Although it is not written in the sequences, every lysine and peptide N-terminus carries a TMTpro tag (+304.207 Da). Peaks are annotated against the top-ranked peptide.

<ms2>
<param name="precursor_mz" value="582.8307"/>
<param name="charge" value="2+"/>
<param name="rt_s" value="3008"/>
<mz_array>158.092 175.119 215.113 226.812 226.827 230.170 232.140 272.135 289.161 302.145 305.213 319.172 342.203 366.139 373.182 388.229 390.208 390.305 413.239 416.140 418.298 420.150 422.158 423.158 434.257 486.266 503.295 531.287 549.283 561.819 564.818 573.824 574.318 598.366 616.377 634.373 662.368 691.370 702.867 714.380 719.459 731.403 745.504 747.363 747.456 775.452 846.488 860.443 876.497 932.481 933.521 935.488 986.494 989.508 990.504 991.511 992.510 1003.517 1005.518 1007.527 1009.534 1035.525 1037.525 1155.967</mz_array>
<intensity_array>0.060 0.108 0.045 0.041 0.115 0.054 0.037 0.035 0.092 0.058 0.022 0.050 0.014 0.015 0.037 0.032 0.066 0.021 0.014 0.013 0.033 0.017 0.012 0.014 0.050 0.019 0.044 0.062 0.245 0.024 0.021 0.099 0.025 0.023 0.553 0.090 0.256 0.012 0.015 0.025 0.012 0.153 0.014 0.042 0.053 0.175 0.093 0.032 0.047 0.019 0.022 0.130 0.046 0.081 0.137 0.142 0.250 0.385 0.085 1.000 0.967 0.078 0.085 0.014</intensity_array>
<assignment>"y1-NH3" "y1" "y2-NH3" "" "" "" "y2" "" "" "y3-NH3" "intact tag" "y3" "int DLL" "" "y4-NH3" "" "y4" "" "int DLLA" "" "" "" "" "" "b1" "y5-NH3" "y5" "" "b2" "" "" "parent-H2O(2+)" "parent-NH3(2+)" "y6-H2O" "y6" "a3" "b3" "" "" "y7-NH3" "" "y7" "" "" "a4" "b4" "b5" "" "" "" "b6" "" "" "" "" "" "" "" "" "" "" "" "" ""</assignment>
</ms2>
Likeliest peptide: EDLLASGR
Certainty: 0.99
Chemical formula: C43[13C]7H86N12[15N]2O17
Calculated monoisotopic mass: 1163.6471 Da
Mass error: -0.2 ppm
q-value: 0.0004
Observed mass: 1163.647 Da
Stretches of unproven order: none

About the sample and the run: Digestion protease: trypsin. The data come from Orbitrap Fusion Lumos.